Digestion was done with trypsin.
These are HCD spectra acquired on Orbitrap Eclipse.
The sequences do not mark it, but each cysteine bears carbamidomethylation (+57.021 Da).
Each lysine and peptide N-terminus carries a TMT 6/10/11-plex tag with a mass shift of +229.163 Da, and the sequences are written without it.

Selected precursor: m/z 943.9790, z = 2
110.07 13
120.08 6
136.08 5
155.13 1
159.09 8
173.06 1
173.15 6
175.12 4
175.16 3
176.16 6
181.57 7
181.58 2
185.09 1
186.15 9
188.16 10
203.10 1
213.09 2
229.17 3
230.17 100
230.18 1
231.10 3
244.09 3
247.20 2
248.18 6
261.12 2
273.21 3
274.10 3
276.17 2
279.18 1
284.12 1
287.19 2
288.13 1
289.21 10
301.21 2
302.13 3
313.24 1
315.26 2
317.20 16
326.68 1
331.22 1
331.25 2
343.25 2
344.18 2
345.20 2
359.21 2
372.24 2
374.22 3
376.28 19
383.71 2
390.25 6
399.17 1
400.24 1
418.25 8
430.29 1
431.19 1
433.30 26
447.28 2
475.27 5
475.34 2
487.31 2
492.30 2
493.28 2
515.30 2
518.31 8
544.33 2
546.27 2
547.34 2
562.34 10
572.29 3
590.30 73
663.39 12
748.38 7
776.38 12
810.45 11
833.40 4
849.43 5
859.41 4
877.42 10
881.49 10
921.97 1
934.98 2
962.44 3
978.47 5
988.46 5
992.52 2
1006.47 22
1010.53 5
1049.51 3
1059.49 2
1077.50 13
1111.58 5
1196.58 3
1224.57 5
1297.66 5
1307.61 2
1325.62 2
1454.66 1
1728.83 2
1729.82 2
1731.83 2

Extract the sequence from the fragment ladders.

Precursor (2+) at m/z 943.9790: neutral mass 1885.943 Da.

y ladder from the C-terminus, baseline water + proton = 19.018:
y1 376.28: +357.26 = K(+229.16)
y2 433.30: +57.02 = G
y3 562.34: +129.04 = E
y4 663.39: +101.05 = T
y5 810.45: +147.06 = F
y6 881.49: +71.04 = A
y7 1010.53: +129.04 = E
y8 1111.58: +101.05 = T
y9 1297.66: +186.08 = W
From the end of the y ladder to the whole peptide (MH+): 589.29 = a gap, not read here

The b series goes from the N-terminus, and its starting value is a proton (1.007):
b1 317.20: +316.19 = S with the terminal +229.16
b2 418.25: +101.05 = T
b3 475.27: +57.02 = G
b4 590.30: +115.03 = D
b5 776.38: +186.08 = W
b6 877.42: +101.04 = T
b7 1006.47: +129.05 = E
b8 1077.50: +71.03 = A
b9 1224.57: +147.07 = F
b10 1325.62: +101.05 = T
b11 1454.66: +129.04 = E
Step from the final b ion to the whole peptide (MH+ - H2O): 414.28 = a gap (could be G + K(+229.16), in either order)

STGDWTEAFTEGK, calculated mass 1885.946 Da, is the peptide that was matched.

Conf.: 0.99
Fragment ions:
120.08: immonium F
159.09: immonium W
173.06: int(GD)
203.10: int(TE-CO)
213.09: int(TE-H2O)
230.17: intact tag
231.10: int(TE)
274.10: int(TGD)
284.12: int(TEA-H2O)
288.13: int(WT)
289.21: a1
302.13: int(TEA)
317.20: b1
376.28: y1
390.25: a2
400.24: b2-H2O
418.25: b2
433.30: y2
447.28: a3
475.27: b3
544.33: y3-H2O
562.34: y3
572.29: b4-H2O
590.30: b4
663.39: y4
748.38: a5
776.38: b5
810.45: y5
849.43: a6
859.41: b6-H2O
877.42: b6
881.49: y6
934.98: p-H2O++
978.47: a7
988.46: b7-H2O
992.52: y7-H2O
1006.47: b7
1010.53: y7
1049.51: a8
1059.49: b8-H2O
1077.50: b8
1111.58: y8
1196.58: a9
1224.57: b9
1297.66: y9
1307.61: b10-H2O
1325.62: b10
1454.66: b11